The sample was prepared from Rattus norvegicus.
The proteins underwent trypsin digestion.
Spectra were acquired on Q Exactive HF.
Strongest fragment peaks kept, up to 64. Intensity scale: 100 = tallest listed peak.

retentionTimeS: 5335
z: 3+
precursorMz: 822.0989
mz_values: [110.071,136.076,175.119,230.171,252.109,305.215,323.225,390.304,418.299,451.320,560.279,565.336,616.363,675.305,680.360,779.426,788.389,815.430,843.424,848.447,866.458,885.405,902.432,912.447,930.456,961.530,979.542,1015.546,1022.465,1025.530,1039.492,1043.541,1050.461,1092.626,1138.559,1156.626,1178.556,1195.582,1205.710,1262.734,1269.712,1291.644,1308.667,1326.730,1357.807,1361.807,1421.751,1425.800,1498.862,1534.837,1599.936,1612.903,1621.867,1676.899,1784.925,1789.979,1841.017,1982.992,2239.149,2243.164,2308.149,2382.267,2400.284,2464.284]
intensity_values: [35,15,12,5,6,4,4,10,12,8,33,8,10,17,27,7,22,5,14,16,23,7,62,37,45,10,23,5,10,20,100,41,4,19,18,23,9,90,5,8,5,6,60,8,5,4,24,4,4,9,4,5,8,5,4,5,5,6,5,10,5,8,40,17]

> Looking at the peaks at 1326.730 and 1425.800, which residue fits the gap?
The distance between the peaks is 99.070, which fits the residue mass of valine (V), 99.068.

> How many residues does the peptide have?
It contains 18 residues.

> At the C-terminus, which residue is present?
It is arginine (R).

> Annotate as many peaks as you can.
y1 +R (175.119); y4 +QQE (560.279); y5 +D (675.305); y6 +I (788.389); y7 +N (902.432); y8 +H (1039.492); y9 +V (1138.559); y10 +G (1195.582); y11 +L (1308.667); y12 +L (1421.751); y13 +L (1534.837); y14 +S (1621.867); y15 +Y (1784.925); b1 +[+304.2071]-I (418.299); b2 +M[+15.9949] (565.336); b3 +D (680.360); b4 +Y (843.424); b5 +S (930.456); b6 +L (1043.541); b7 +L (1156.626); b8 +L (1269.712); b9 +G (1326.730); b10 +V (1425.800); b12 +HN (1676.899); b13 +I (1789.979); y7-NH3 (885.405); y8-NH3 (1022.465); y10-NH3 (1178.556); y11-NH3 (1291.644); y17-CH4SO (1982.992); b3-CH4SO (616.363); b4-CH4SO (779.426); b5-CH4SO (866.458); b5-H2O (912.447); b6-CH4SO (979.542); b6-H2O (1025.530); b7-CH4SO (1092.626); b8-CH4SO (1205.710); b9-CH4SO (1262.734); b10-CH4SO (1361.807); b11-CH4SO (1498.862); b12-CH4SO (1612.903); b14-CH4SO (1841.017); a1 (390.304); a4 (815.430); a6 (1015.546); p (2464.284); internal HN (252.109); immonium H (110.071); immonium Y (136.076); intact tag (305.215)

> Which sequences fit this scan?
[+304.2071]-IM[+15.9949]DYSLLLGVHNIDQQER (0.99)

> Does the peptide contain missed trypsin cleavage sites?
There are none.

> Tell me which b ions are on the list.
b1, b2, b3, b4, b5, b6, b7, b8, b9, b10, b12 and b13.

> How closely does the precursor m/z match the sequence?
From the calculated m/z, 822.0990, an error of -0.2 ppm follows.